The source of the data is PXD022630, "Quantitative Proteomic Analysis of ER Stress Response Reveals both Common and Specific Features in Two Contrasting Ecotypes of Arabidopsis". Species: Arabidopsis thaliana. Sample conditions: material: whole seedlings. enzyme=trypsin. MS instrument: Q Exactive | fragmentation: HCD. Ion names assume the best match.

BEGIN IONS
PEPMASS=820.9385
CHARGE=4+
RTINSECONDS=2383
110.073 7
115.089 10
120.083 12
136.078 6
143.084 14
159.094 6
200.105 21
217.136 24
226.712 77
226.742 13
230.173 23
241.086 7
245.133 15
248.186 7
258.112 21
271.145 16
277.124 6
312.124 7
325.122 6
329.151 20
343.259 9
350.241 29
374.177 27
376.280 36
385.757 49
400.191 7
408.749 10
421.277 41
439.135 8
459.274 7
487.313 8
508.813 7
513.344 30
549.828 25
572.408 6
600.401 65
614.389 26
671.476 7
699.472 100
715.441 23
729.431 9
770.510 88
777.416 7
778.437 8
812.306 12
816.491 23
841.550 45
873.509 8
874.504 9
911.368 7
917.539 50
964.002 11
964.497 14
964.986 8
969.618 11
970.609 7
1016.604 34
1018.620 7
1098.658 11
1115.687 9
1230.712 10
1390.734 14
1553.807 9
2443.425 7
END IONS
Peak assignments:
  376.280 y1
  513.344 y2
  614.389 y3
  715.441 y4
  816.491 y5
  408.749 y5++
  917.539 y6
  459.274 y6++
  1016.604 y7
  508.813 y7++
  1115.687 y8
  1230.712 y9
  1390.734 y10
  1553.807 y11
  777.416 y11++
  964.002 y14++
  343.259 b1
  487.313 b3
  600.401 b4
  699.472 b5
  770.510 b6
  841.550 b7
  969.618 b8
  1098.658 b9
  549.828 y8-NH3++
  572.408 a4
  671.476 a5
  115.089 AA-CO internal
  143.084 AA internal
  200.105 AQ internal
  217.136 PF-CO internal
  245.133 PF internal
  258.112 QE internal
  271.145 AAQ internal
  277.124 FE internal
  329.151 AQE internal
  374.177 PFE internal
  400.191 AAQE internal
  439.135 YC[+57.0215]D internal
  812.306 PFEYC[+57.0215]D internal
  110.073 imm(H)
  120.083 imm(F)
  136.078 imm(Y)
  230.173 tag ion
  964.497 y14++ iso1
  964.986 y14++ iso2
  970.609 b8 iso1
Top hit: [+229.1629]-ISGLVAAQEAANPFEYC[+57.0215]DVVTTTTHK[+229.1629]
Conf.: 0.99
Formula: C139[13C]8H232N34[15N]2O46S
Monoisotopic mass: 3279.6851 Da
Error: +12.1 ppm
Share of listed intensity explained: 76%
Measured neutral mass: 3279.725 Da
Specificity: one end was not made by the enzyme
Order not fixed by the main ion series: S2-G3, A10-N12, P13-E15